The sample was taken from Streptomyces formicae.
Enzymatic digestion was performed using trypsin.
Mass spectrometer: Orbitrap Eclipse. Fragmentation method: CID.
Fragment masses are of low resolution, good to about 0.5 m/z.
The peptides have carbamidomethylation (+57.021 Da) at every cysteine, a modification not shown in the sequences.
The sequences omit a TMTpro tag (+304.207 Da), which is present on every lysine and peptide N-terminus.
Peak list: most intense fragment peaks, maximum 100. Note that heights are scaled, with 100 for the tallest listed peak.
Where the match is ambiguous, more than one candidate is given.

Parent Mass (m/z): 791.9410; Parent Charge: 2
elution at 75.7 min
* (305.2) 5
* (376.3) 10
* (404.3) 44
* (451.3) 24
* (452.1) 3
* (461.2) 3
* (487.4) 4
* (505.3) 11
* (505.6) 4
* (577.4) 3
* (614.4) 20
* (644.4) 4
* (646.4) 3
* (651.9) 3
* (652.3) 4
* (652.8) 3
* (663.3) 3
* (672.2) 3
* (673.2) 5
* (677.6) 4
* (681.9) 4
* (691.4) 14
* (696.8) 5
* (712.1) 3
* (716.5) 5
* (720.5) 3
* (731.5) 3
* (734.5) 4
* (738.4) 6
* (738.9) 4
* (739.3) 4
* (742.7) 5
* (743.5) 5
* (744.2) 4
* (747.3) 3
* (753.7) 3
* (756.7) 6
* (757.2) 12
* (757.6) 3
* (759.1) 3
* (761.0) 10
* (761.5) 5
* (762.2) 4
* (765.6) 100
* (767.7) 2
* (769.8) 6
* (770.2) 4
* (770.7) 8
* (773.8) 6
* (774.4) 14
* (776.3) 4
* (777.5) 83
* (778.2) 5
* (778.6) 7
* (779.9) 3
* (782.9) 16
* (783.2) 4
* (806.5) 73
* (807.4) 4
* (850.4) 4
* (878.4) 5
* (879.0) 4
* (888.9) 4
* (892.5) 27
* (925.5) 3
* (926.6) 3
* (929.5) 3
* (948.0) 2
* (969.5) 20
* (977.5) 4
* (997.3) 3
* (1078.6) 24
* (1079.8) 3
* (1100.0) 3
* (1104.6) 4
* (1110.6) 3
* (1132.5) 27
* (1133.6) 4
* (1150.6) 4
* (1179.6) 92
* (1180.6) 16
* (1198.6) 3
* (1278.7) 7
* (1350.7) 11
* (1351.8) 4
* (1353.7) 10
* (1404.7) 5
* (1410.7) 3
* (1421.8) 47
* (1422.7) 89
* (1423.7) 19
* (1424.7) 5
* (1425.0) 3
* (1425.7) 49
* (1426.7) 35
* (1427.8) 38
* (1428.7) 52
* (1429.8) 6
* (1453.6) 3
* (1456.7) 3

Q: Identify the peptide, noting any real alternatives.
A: VTWDYYK - 99%

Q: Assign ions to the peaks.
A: y1 = 451.3, y2 = 614.4, y3 = 777.5, y4 = 892.5, y5 = 1078.6, y6 = 1179.6, b1 = 404.3, b2 = 505.3, b3 = 691.4, b4 = 806.5, b5 = 969.5, b6 = 1132.5, a1 = 376.3, a3 = 663.3, prec-H2O++ = 782.9, y1 13C = 452.1, b4 13C = 807.4, y5 13C = 1079.8, b6 13C = 1133.6, y6 13C = 1180.6

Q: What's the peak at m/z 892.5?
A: The ion observed at m/z 892.5 is y4. It represents the last 4 residues (DYYK), charge 1+.

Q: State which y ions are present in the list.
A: y1, y2, y3, y4, y5 and y6.